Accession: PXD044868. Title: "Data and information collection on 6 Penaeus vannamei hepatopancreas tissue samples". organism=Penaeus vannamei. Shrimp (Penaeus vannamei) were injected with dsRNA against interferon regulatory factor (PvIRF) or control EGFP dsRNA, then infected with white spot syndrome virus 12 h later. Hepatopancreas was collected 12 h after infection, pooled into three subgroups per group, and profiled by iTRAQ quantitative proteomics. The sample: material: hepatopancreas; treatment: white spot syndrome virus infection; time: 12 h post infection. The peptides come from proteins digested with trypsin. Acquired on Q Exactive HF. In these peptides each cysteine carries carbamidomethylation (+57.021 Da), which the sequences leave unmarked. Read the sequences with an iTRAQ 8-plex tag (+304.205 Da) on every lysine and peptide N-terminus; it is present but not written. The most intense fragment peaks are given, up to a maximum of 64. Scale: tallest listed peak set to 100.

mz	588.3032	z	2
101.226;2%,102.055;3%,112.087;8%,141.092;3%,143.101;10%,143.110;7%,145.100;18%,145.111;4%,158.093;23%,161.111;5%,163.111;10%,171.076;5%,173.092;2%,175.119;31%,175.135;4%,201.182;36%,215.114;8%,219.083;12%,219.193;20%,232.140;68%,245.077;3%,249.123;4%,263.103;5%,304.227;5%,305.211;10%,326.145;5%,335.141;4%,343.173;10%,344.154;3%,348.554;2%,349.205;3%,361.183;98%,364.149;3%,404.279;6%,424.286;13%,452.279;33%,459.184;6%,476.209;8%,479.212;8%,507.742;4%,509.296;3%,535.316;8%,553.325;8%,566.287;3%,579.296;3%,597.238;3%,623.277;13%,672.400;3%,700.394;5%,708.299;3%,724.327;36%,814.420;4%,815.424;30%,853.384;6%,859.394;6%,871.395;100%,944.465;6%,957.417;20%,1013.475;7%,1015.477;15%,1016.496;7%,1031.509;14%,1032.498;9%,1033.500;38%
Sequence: FTFDEGR
Conf.: 99%
Explained intensity: 52%; Neutral mass: 1174.592 Da; Residues whose order the peaks leave open: none
Assigned peaks: 102.055 (imm. E); 112.087 (imm. R-NH3); 158.093 (y1-NH3); 175.119 (y1); 215.114 (y2-NH3); 232.140 (y2); 245.077 (internal DE); 249.123 (internal TF); 263.103 (internal FD); 305.211 (cleaved tag); 343.173 (y3-H2O); 344.154 (y3-NH3); 361.183 (y3); 364.149 (internal TFD); 424.286 (a1); 452.279 (b1); 459.184 (y4-NH3); 476.209 (y4); 535.316 (b2-H2O); 553.325 (b2); 579.296 (prec-H2O^2+); 623.277 (y5); 672.400 (a3); 700.394 (b3); 724.327 (y6); 815.424 (b4); 944.465 (b5)